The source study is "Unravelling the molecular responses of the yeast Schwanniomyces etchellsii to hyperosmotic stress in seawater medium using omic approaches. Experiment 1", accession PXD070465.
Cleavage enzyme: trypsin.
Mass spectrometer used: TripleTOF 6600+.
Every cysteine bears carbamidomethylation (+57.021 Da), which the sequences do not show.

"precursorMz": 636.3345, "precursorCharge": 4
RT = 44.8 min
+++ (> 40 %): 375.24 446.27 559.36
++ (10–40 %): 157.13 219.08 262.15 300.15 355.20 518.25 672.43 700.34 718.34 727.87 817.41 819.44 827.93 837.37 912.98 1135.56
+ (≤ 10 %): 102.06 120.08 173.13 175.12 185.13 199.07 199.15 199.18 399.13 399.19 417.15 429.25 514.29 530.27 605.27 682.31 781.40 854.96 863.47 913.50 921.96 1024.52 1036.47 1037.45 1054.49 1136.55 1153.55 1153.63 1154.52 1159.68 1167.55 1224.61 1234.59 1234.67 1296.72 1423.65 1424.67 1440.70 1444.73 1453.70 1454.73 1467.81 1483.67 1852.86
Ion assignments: 175.12 -> y1, 262.15 -> y2, 375.24 -> y3, 446.27 -> y4, 559.36 -> y5, 672.43 -> y6, 1159.68 -> y11, 1296.72 -> y12, 827.93 -> y15^2+, 863.47 -> y16^2+, 912.98 -> y17^2+, 185.13 -> b2, 300.15 -> b3, 718.34 -> b7, 817.41 -> b8, 429.25 -> y4-NH3, 819.44 -> y15-NH3^2+, 854.96 -> y16-NH3^2+, 700.34 -> b7-H2O, 1852.86 -> b18-H2O, 157.13 -> a2
First choice: LADMSTVVAQTEHALSSELIAISR, near certain
Formula: C108H184N30O38S
Calculated monoisotopic mass: 2541.3109 Da
Matched intensity: 62%
Cleavages seen: 13 of 23
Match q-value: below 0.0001
Measured neutral mass: 2541.309 Da